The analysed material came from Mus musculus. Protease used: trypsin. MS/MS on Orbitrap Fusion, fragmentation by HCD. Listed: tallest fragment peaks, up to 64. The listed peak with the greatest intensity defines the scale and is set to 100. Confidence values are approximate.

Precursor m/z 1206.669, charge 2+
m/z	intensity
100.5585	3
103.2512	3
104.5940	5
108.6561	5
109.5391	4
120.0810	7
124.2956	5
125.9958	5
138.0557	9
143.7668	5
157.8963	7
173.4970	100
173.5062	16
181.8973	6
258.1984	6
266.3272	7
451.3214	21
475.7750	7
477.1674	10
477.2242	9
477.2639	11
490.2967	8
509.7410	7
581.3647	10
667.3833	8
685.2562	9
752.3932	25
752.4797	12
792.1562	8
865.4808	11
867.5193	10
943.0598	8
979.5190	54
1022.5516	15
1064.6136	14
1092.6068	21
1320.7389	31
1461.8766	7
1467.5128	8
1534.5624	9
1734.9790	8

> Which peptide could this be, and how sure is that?
[+304.2071]-QGFDLNIPGGEIDTSLK[+304.2071]
Chance of being right: 99%

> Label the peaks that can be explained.
Imm-F at 120.0810 | y(1) at 451.3214 | b(2) at 490.2967 | b(4) at 752.3932 | y(4) at 752.4797 | b(5) at 865.4808 | y(5) at 867.5193 | b(6) at 979.5190 | a(7) at 1064.6136 | b(7) at 1092.6068 | y(10) at 1320.7389

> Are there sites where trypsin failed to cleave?
Missed sites: 0.

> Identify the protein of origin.
AHNAK nucleoprotein (Ahnak, E9Q616), residues 4820 to 4836.

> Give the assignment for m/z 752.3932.
The identity of the m/z 752.3932 peak is b(4): the first 4 residues (QGFD), charge 1+.

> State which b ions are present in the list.
b2, b4, b5, b6 and b7.